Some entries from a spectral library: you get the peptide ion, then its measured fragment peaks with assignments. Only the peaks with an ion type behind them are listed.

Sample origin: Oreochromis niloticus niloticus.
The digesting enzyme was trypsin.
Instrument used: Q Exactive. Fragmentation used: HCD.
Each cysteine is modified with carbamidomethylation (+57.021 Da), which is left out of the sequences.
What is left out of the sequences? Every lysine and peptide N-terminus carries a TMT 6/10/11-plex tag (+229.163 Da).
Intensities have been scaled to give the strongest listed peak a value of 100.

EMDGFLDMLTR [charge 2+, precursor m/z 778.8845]
230.170/100 whole tag
120.081/51 imm(F)
175.119/44 y1
520.291/42 y4
1037.479/26 b7
605.279/22 b3
952.492/21 y8
104.053/18 imm(M)
359.212/17 b1
102.055/15 imm(E)
809.370/14 b5
259.139/12 y2-17
331.218/12 a1
1168.523/9 b8
662.301/9 b4
158.092/8 y1-17
112.087/8 imm(R-17)
1198.559/6 y10
Chance of being right: 99%

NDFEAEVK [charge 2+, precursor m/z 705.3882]
230.171/100 whole tag
376.277/53 y1
459.241/51 b2
935.432/28 b6
735.352/23 b4
475.345/19 y2
675.425/19 y4
951.536/16 y6
696.876/16 precursor-17^2
344.214/15 b1
806.390/14 b5
1034.500/13 b7
696.384/10 precursor-18^2
604.388/9 y3
804.469/8 y5
606.310/8 b3
102.055/8 imm(E)
120.081/7 imm(F)
1066.565/6 y7
316.219/6 a1
907.438/6 a6
707.359/5 a4
Chance of being right: 99%

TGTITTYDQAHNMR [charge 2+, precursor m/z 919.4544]
230.170/100 whole tag
756.357/86 y6
110.071/72 imm(H)
489.287/45 b3
175.119/38 y1
1082.553/36 b8
331.217/35 b1
910.945/27 precursor-17^2
388.239/22 b2
602.370/21 b4
574.376/20 a4
252.109/19 int HN
1236.542/19 y10
910.447/18 precursor-18^2
303.223/18 a1
1135.490/16 y9
703.416/15 b5
1210.609/14 b9
1508.682/14 y13 iso1
1281.648/14 b10
461.292/12 a3
709.858/12 b11^2
1507.683/12 y13
767.382/12 b12^2 iso1
766.876/11 b12^2
739.334/11 y6-17
306.159/10 y2
804.464/10 b6
1349.621/10 y11
557.261/10 y4
420.203/9 y3
540.237/8 y4-17
1450.672/5 y12
Chance of being right: 99%

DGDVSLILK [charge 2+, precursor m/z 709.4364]
230.170/100 whole tag
376.275/67 y1
517.245/64 b3
489.359/33 y2
816.429/29 b6
929.513/23 b7
703.345/21 b5
345.197/18 b1
602.444/17 y3
901.627/16 y6
616.314/14 b4
802.559/13 y5
1042.598/11 b8
788.436/10 a6
700.934/7 precursor-18^2 iso1
700.430/7 precursor-18^2
1073.677/6 y8
798.420/6 b6-18
685.334/5 b5-18
715.529/5 y4
675.350/4 a5
402.218/4 b2
Chance of being right: 99%

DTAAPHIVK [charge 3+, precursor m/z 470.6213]
588.319/100 b4
230.170/82 whole tag
110.071/79 imm(H)
475.344/57 y2
376.275/50 y1
517.281/44 b3
588.427/32 y3
207.124/19 int PH-28
235.118/18 int PH
411.719/13 b6^2
446.244/12 b2
560.324/11 a4
685.372/8 b5
489.284/6 a3
345.197/6 b1
725.487/5 y4
223.155/5 int HI-28
363.247/5 y4^2
251.150/3 int HI
822.429/3 b6
Chance of being right: 99%

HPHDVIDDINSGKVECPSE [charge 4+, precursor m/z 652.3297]
579.792/100 b8^2
358.688/92 b4^2
408.222/62 b5^2
332.146/60 y3
230.171/43 whole tag
367.230/41 b1
185.092/26 int PS
235.093/26 y2
522.278/24 b7^2
157.097/16 int PS-28
492.177/15 y4
464.765/15 b6^2
110.072/13 imm(H)
133.043/13 imm(C(cam))
148.061/11 y1
301.174/11 b3^2
616.363/10 int NSGK
716.371/10 b4
636.334/9 b9^2
350.146/8 int PHD
502.320/7 int SGK
102.055/7 imm(E)
235.119/7 int PH
1158.576/7 b8
601.342/6 b3
339.235/6 a1
314.135/6 y3-18
345.123/6 int CPS
207.124/6 int PH-28
474.167/5 y4-18
815.438/5 b5
693.357/5 b10^2
415.287/5 int GK
167.082/5 int PS-18
643.402/5 int GKVE
344.146/5 int IDD
201.124/5 int ID-28
601.389/5 int SGKV
217.082/5 y2-18
258.091/5 int CP
570.786/4 b8-18^2
229.118/4 int ID
514.357/3 int GKV
290.081/3 int EC
253.093/3 int HD
Chance of being right: 99%